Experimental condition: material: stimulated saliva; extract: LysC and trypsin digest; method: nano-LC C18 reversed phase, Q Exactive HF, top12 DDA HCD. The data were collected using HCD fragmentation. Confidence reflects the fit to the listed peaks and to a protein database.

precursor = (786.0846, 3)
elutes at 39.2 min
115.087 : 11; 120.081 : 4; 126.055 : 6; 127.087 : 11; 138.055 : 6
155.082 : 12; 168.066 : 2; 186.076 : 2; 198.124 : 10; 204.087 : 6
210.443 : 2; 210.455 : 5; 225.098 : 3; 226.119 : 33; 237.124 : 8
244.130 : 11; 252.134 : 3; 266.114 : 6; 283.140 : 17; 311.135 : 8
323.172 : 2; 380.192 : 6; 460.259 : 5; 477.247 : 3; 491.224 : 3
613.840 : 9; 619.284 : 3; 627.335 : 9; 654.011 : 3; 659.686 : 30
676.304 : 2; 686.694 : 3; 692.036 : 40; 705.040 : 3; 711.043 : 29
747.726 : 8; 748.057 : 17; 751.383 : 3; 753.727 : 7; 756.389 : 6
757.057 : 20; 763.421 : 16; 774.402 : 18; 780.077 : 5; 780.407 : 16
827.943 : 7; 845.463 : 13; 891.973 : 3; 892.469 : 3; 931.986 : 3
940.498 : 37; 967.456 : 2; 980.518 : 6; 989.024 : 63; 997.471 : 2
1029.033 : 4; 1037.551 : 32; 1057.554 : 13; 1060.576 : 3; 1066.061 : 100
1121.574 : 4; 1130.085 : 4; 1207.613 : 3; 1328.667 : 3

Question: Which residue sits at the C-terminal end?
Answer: Glutamine, i.e. Q.

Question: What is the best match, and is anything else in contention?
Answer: PQGPPPQEGNKPQRPPPPGRPQ
Probability correct: 99%

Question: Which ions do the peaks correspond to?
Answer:
1066.06	y20(2+)
989.02	y18(2+)
692.04	y19(3+)
940.50	y17(2+)
226.12	b2
1037.55	y19(2+)
711.04	y20(3+)
283.14	b3
780.41	parent-NH3(3+)
763.42	y14(2+)
845.46	y8
1057.55	y20-NH3(2+)
155.08	int GP
127.09	int GP-CO
244.13	y2
198.12	a2
613.84	y11(2+)
827.94	y15(2+)
753.73	y21(3+)
380.19	b4
266.11	b3-NH3
756.39	b14(2+)
980.52	y18-NH3(2+)
780.08	parent-H2O(3+)
1130.09	y21(2+)
1121.57	y21-NH3(2+)
1029.03	y19-NH3(2+)
892.47	y16(2+) 13C
931.99	y17-NH3(2+)
477.25	b5
252.13	int GPP
891.97	y16(2+)
323.17	int PPQ